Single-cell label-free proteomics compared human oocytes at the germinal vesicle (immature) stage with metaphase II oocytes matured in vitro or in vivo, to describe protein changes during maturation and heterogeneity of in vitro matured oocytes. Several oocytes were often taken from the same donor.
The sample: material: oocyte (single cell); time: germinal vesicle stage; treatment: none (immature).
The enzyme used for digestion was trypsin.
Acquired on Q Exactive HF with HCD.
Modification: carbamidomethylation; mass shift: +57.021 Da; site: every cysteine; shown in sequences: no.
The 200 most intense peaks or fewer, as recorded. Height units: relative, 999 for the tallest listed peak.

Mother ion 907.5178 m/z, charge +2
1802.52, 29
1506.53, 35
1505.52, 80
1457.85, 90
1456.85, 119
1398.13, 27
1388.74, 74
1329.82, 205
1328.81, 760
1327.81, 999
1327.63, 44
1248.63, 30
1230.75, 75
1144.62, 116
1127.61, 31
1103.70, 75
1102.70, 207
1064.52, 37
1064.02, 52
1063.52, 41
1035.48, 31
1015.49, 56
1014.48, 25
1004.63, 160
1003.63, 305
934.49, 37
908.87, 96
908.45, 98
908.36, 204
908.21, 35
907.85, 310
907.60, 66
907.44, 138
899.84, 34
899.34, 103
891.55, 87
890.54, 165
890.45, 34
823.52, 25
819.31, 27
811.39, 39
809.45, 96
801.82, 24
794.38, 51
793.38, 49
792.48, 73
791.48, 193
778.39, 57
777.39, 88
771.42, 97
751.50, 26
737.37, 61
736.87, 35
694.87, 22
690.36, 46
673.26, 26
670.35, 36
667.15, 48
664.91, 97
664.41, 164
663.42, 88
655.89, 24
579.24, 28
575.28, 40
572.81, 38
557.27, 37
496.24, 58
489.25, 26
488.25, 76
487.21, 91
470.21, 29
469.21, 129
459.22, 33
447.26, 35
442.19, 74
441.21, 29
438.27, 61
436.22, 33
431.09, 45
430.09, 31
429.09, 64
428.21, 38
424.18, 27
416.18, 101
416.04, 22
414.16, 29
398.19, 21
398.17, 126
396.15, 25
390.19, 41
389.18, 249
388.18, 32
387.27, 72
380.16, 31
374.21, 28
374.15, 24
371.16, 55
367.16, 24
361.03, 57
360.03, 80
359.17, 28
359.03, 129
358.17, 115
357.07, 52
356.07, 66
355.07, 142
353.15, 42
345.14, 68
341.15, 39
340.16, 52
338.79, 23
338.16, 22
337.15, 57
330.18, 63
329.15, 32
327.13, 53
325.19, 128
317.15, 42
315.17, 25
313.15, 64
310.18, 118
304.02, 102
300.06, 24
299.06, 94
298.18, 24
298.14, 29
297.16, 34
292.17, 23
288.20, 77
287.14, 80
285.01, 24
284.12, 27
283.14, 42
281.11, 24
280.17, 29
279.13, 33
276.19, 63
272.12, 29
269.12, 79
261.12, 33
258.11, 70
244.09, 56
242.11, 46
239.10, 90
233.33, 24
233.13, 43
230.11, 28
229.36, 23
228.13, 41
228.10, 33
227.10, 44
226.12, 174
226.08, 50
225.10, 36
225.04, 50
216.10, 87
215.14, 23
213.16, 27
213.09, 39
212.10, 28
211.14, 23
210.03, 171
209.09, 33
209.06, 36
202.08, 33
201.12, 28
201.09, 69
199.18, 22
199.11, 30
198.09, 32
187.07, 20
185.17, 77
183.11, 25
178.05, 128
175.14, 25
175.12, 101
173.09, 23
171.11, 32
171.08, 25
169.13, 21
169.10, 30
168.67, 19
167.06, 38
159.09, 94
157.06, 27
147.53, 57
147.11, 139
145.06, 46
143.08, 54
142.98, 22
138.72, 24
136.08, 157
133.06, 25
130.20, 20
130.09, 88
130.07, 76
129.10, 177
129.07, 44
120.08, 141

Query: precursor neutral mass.
Evaluating 2 × (m/z − 1.00728) gives 1813.021 Da.

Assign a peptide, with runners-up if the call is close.
AASGAEPQVLVQYLVLR (99%)

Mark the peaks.
  175.12 y1
  288.20 y2
  387.27 y3
  663.42 y5
  791.48 y6
  890.54 y7
  1003.63 y8
  1102.70 y9
  1230.75 y10
  1327.81 y11
  664.41 y11^2+
  1456.85 y12
  143.08 b2
  230.11 b3
  287.14 b4
  358.17 b5
  487.21 b6
  811.39 b9
  655.89 y11-17^2+
  212.10 b3-18
  269.12 b4-18
  340.16 b5-18
  469.21 b6-18
  793.38 b9-18
  330.18 a5
  459.22 a6
  198.09 ASG-18 internal
  216.10 ASG internal
  258.11 GAE internal
  298.14 AEP internal
  325.19 PQV internal
  345.14 SGAE internal
  438.27 PQVL internal
  136.08 imm Y
  359.17 b5 iso1
  470.21 b6-18 iso1
  664.91 y11^2+ iso1
  792.48 y6 iso1
  891.55 y7 iso1
  1004.63 y8 iso1
  1103.70 y9 iso1
  1328.81 y11 iso1
  1329.82 y11 iso2
  1457.85 y12 iso1

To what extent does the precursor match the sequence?
The calculated m/z equals 907.5122; accordingly, the error equals +6.2 ppm.

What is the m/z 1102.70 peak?
m/z 1102.70: y9, the last 9 residues (VLVQYLVLR), charge 1+.

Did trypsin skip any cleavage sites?
None present.

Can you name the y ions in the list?
y1, y2, y3, y5, y6, y7, y8, y9, y10, y11 and y12.